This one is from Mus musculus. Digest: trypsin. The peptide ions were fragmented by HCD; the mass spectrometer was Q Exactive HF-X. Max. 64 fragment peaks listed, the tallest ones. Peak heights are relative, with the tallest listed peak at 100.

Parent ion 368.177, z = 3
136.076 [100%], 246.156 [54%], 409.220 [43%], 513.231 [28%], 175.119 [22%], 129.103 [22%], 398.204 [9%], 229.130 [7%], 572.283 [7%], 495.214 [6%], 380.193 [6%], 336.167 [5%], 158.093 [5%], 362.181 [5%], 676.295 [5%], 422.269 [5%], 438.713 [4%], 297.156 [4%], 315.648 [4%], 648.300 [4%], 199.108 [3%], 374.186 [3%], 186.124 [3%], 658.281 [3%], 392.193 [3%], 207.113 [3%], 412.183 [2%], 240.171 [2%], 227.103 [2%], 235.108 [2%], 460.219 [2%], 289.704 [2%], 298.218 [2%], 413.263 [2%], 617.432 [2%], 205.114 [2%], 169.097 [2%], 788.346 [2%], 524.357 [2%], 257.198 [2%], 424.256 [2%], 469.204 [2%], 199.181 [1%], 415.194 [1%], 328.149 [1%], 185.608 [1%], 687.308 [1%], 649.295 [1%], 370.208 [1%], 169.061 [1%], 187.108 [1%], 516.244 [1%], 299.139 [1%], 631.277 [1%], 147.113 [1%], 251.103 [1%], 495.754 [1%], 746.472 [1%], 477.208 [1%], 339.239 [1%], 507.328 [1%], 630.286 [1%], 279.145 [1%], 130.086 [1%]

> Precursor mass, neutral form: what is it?
In daltons, 1101.509, from (m/z − 1.00728) × 3.

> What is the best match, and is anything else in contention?
EGKTDYYAR
Certainty: 0.99

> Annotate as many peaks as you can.
ion	m/z
y1	175.119
y2	246.156
y3	409.220
y3++	205.114
y4	572.283
y5	687.308
y1-NH3	158.093
y2-NH3	229.130
y3-NH3	392.193
b2-H2O	169.061
b3-H2O	297.156
b4-H2O	398.204
b5-H2O	513.231
b6-H2O	676.295
internal-GK	186.124
internal-YA-CO	207.113
internal-YA	235.108
imm(Y)	136.076

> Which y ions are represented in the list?
y1, y2, y3, y4 and y5.

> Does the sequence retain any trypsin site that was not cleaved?
1; cleavage was missed after K3.

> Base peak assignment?
At m/z 136.076 the ion is imm(Y), which denotes the immonium ion of tyrosine.